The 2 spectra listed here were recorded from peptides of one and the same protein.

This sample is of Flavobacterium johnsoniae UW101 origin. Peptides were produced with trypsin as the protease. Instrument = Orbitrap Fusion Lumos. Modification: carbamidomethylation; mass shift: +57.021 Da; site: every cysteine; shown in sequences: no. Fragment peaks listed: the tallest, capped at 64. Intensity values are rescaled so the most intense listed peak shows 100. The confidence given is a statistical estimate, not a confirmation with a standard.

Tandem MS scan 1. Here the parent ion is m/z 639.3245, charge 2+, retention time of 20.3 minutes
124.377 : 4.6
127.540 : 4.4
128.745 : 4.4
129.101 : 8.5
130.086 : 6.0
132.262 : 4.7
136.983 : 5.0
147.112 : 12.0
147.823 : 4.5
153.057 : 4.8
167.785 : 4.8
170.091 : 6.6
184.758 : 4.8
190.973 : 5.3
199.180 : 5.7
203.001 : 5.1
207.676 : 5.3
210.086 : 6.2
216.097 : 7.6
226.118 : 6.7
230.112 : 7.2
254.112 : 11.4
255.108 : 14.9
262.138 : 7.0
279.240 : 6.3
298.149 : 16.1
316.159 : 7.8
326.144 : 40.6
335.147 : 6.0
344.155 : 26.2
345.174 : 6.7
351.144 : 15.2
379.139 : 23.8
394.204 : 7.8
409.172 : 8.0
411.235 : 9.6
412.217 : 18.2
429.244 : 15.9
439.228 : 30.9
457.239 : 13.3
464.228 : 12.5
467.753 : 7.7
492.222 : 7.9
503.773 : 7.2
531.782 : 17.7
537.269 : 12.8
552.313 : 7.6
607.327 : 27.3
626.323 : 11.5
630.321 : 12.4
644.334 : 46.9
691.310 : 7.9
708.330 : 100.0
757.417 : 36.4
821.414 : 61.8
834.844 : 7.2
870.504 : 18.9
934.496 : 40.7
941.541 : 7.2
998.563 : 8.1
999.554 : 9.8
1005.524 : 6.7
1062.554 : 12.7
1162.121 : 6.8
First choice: GGTGALIGNKM[+15.9949]DK
Assignment confidence: confident, 99%
Fragment annotation: 708.330 is y6 | 821.414 is y7 | 644.334 is y6-CH4SO | 934.496 is y8 | 326.144 is b5-H2O | 757.417 is y7-CH4SO | 439.228 is b6-H2O | 607.327 is precursor-CH4SO++ | 344.155 is b5 | 870.504 is y8-CH4SO | 531.782 is y10++ | 429.244 is a6 | 255.108 is b4-H2O | 457.239 is b6 | 537.269 is y4 | 1062.554 is y10 | 630.321 is precursor-H2O++ | 147.112 is y1 | 129.101 is y1-H2O | 998.563 is y10-CH4SO | 409.172 is y3 | 691.310 is y6-NH3 | 316.159 is a5 | 467.753 is y8++ | 552.313 is b7-H2O | 216.097 is b3 | 941.541 is y9-CH4SO | 230.112 is internal TGA | 262.138 is y2 | 345.174 is y3-CH4SO | 130.086 is y1-NH3

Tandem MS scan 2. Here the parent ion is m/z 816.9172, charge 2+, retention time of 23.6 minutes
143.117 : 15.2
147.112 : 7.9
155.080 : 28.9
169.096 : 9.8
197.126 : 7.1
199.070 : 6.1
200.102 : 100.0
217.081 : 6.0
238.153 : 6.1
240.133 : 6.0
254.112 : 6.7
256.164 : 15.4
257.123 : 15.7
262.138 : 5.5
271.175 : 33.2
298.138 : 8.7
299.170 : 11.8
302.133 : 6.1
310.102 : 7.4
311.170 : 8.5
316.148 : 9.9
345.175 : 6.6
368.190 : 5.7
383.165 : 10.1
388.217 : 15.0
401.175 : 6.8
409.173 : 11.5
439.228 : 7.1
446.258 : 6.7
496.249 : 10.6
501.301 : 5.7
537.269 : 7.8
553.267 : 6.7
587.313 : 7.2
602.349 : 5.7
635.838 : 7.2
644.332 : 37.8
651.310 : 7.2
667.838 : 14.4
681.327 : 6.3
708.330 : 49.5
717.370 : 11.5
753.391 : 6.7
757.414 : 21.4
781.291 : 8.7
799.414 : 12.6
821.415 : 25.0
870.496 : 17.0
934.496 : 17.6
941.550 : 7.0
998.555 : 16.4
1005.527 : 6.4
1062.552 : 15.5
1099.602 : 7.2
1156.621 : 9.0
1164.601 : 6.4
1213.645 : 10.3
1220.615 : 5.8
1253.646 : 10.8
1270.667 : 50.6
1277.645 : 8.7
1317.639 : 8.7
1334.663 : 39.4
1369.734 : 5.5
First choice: GAAVGGGTGALIGNKM[+15.9949]DK
Assignment confidence: confident, 99%
Fragment annotation: 200.102 is b3 | 1270.667 is y14-CH4SO | 708.330 is y6 | 1334.663 is y14 | 644.332 is y6-CH4SO | 271.175 is a4 | 821.415 is y7 | 757.414 is y7-CH4SO | 934.496 is y8 | 870.496 is y8-CH4SO | 998.555 is y10-CH4SO | 1062.552 is y10 | 667.838 is y14++ | 299.170 is b4 | 717.370 is y15++ | 409.173 is y3 | 1213.645 is y13-CH4SO | 1156.621 is y12-CH4SO | 1277.645 is y13 | 1317.639 is y14-NH3 | 147.112 is y1 | 537.269 is y4 | 1099.602 is y11-CH4SO | 651.310 is y5 | 635.838 is y14-CH4SO++ | 587.313 is y5-CH4SO | 553.267 is b8-H2O | 345.175 is y3-CH4SO | 1005.527 is y9 | 681.327 is b10-H2O | 1220.615 is y12 | 262.138 is y2 | 1369.734 is y15-CH4SO

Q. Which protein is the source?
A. OmpA/MotB domain protein (Fjoh_0258, A5FNC8).

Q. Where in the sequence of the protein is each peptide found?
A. GAAVGGGTGALIGNKMDK (66-83), GGTGALIGNKMDK (71-83).

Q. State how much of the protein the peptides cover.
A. Coverage = 18/231 residues = 8%.